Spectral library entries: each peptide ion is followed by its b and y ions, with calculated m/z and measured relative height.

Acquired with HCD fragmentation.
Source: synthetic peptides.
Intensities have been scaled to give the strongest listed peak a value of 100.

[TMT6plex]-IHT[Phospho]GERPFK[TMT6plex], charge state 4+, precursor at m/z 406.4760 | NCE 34
1. 240.6602;24 "b2^2"
2. 310.7021;8 "y3^2"
3. 343.2543;79 "b1"
4. 376.2757;36 "y1"
5. 388.7527;11 "y4^2"
6. 427.5499;1 "y8^3"
7. 453.2740;13 "y5^2"
8. 480.3132;19 "b2"
9. 481.7847;100 "y6^2"
10. 620.3969;21 "y3"

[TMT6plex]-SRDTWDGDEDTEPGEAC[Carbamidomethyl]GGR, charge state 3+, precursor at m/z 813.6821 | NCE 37
1. 175.1190;6 "y1"
2. 232.1404;2 "y2"
3. 237.1553;2 "b2^2"
4. 289.1619;6 "y3"
5. 294.6688;18 "b3^2"
6. 345.1926;3 "b4^2"
7. 402.1769;23 "y8^2"
8. 438.2323;3 "b5^2"
9. 449.1925;9 "y4"
10. 495.7458;91 "b6^2"
11. 520.2296;23 "y5"
12. 524.2565;5 "b7^2"
13. 581.7700;54 "b8^2"
14. 588.3303;6 "b3"
15. 646.2913;12 "b9^2"
16. 649.2722;7 "y6"
17. 703.8047;63 "b10^2"
18. 706.2937;24 "y7"
19. 754.3286;15 "b11^2"
20. 803.3464;100 "y8"
21. 818.8499;29 "b12^2"
22. 895.8870;3 "b14^2"
23. 932.3890;10 "y9"
24. 960.4083;3 "b15^2"
25. 990.4843;8 "b6"
26. 995.9268;2 "b16^2"
27. 1033.4368;20 "y10"
28. 1132.9636;2 "b19^2"
29. 1148.4636;6 "y11"
30. 1162.5326;5 "b8"
31. 1277.5062;6 "y12"
32. 1406.6022;3 "b10"
33. 1449.5547;6 "y14"
34. 1636.6924;2 "b12"

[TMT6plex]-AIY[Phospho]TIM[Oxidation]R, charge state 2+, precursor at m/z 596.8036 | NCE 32
1. 175.1190;100 "y1"
2. 301.2073;54 "b1"
3. 322.1544;31 "y2"
4. 414.2914;27 "b2"
5. 435.2384;3 "y3"
6. 446.7036;2 "y6^2"
7. 536.2861;7 "y4"
8. 657.3210;14 "b3"
9. 758.3687;40 "b4"
10. 779.3157;6 "y5"
11. 871.4528;57 "b5"
12. 892.3998;8 "y6"
13. 1018.4882;16 "b6"

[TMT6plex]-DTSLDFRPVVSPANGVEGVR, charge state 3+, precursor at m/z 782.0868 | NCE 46
1. 175.1190;72 "y1"
2. 331.2088;50 "y3"
3. 345.1971;45 "b1"
4. 446.2448;18 "b2"
5. 533.2769;42 "b3"
6. 616.3413;13 "y6"
7. 630.8429;7 "b9^2"
8. 646.3609;29 "b4"
9. 680.3771;5 "b10^2"
10. 723.8931;11 "b11^2"
11. 730.3842;11 "y7"
12. 761.3879;100 "b5"
13. 792.4363;13 "y15^2"
14. 807.9381;9 "b13^2"
15. 898.4741;25 "y9"
16. 908.4563;7 "b6"
17. 985.5061;18 "y10"
18. 1084.5746;12 "y11"
19. 1085.5707;8 "b19^2"
20. 1280.6957;26 "y13"

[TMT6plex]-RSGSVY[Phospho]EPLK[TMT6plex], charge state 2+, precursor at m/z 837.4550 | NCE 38
1. 376.2757;100 "y1"
2. 386.2713;42 "b1"
3. 473.3033;8 "b2"
4. 489.3598;8 "y2"
5. 530.3248;12 "b3"
6. 544.7524;6 "b7^2"
7. 586.4125;84 "y3"
8. 593.2787;5 "b8^2"
9. 617.3568;6 "b4"
10. 715.4551;10 "y4"
11. 716.4252;7 "b5"
12. 958.4848;7 "y5"
13. 959.4549;8 "b6"
14. 1057.5532;5 "y6"
15. 1088.4976;19 "b7"
16. 1144.5852;7 "y7"
17. 1201.6067;10 "y8"
18. 1288.6388;14 "y9"
19. 1298.6343;11 "b9"

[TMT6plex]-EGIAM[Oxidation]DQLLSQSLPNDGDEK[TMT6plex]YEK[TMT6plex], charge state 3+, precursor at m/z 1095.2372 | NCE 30
1. 359.2128;11 "b1"
2. 376.2757;19 "y1"
3. 416.2343;8 "b2"
4. 505.3183;8 "y2"
5. 513.3234;11 "y4^2"
6. 529.3184;25 "b3"
7. 577.8447;47 "y5^2"
8. 600.3555;22 "b4"
9. 663.8689;89 "y7^2"
10. 668.3817;11 "y3"
11. 721.3824;6 "y8^2"
12. 747.3909;8 "b5"
13. 826.9302;100 "y10^2"
14. 862.4178;19 "b6"
15. 883.4723;17 "y11^2"
16. 926.9883;17 "y12^2"
17. 990.4764;25 "b7"
18. 991.0176;8 "y13^2"
19. 1025.6395;6 "y4"
20. 1034.5336;19 "y14^2"
21. 1091.0756;11 "y15^2"
22. 1103.5604;25 "b8"
23. 1147.6177;6 "y16^2"
24. 1154.6821;14 "y5"
25. 1211.6470;14 "y17^2"
26. 1216.6445;19 "b9"
27. 1303.6765;8 "b10"
28. 1326.7306;19 "y7"
29. 1431.7351;8 "b11"
30. 1441.7574;6 "y8"
31. 1518.7671;8 "b12"
32. 1555.8004;8 "y9"
33. 1631.8512;8 "b13"
34. 1652.8531;64 "y10"
35. 1765.9373;6 "y11"
36. 1852.9692;6 "y12"
37. 1957.9739;6 "b16"

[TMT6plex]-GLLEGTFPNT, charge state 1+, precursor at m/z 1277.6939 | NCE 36
1. 234.1084;4 "y2"
2. 287.1917;41 "b1"
3. 331.1612;15 "y3"
4. 400.2757;100 "b2"
5. 478.2296;3 "y4"
6. 513.3598;69 "b3"
7. 642.4024;74 "b4"
8. 699.4238;70 "b5"
9. 800.4716;57 "b6"
10. 947.5400;11 "b7"
11. 1158.6356;2 "b9"

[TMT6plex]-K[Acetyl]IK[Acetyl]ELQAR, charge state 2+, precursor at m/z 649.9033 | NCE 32
1. 175.1190;97 "y1"
2. 246.1561;19 "y2"
3. 374.2146;10 "y3"
4. 400.2757;100 "b1"
5. 406.7576;21 "b4^2"
6. 463.2996;7 "b5^2"
7. 487.2987;52 "y4"
8. 513.3598;34 "b2"
9. 616.3413;10 "y5"
10. 683.4653;27 "b3"
11. 786.4468;15 "y6"
12. 812.5079;43 "b4"
13. 899.5309;20 "y7"
14. 925.5920;12 "b5"
15. 1053.6505;5 "b6"
16. 1124.6876;6 "b7"

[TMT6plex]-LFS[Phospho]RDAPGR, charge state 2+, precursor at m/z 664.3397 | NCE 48
1. 175.1190;53 "y1"
2. 232.1404;6 "y2"
3. 329.1932;28 "y3"
4. 343.2543;55 "b1"
5. 400.2303;100 "y4"
6. 490.3227;20 "b2"
7. 515.2573;11 "y5"